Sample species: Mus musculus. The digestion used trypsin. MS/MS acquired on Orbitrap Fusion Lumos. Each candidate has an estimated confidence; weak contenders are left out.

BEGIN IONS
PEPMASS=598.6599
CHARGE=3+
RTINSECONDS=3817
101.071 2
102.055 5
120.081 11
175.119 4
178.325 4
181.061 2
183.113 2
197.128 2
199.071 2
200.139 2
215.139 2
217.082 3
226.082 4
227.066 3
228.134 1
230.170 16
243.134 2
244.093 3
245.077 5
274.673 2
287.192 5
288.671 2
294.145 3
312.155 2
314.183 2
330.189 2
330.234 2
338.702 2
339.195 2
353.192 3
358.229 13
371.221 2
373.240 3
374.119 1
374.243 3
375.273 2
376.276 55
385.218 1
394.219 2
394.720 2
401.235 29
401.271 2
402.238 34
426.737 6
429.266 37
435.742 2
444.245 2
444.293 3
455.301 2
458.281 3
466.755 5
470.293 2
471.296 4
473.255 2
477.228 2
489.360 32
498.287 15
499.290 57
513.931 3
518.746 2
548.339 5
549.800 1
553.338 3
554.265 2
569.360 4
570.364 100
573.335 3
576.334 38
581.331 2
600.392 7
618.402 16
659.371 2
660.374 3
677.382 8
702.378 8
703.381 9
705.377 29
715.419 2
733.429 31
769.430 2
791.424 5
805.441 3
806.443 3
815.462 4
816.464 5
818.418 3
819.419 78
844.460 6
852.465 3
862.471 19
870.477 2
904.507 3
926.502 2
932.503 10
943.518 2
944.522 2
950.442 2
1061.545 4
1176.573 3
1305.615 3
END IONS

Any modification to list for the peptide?
Reportable modification: yes; a TMT 6/10/11-plex tag on the N-terminus and a TMT 6/10/11-plex tag on K11.

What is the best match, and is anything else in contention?
* [TMT6plex]-QAFENIEDEIK[TMT6plex] (confidence 99%)

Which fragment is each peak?
b5: 819.419
y1: 376.276
b3: 576.334
b2: 429.266
y2: 489.360
y4: 733.429
b4: 705.377
y5: 862.471
y3: 618.402
whole tag: 230.170
b1: 358.229
immonium F: 120.081
b6: 932.503
a4: 677.382
y3-H2O: 600.392
y5-H2O: 844.460
a5: 791.424
int. ED: 245.077
a3: 548.339
immonium E: 102.055
b7: 1061.545
int. EN-H2O: 226.082
a6: 904.507
b8: 1176.573
int. ED-H2O: 227.066
int. EN: 244.093
b9: 1305.615
int. ED-CO: 217.082
int. NI-CO: 200.139
a2: 401.271
int. IE-CO: 215.139
y4-H2O: 715.419
int. IE: 243.134
a1: 330.234
immonium Q: 101.071
int. NI: 228.134
int. EDE: 374.119

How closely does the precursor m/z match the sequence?
Error -1.9 ppm vs. calculated m/z 598.6610.

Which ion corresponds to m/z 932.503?
m/z 932.503 is due to b6, that is, the first 6 residues (QAFENI), charge 1+.

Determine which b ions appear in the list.
b1, b2, b3, b4, b5, b6, b7, b8 and b9.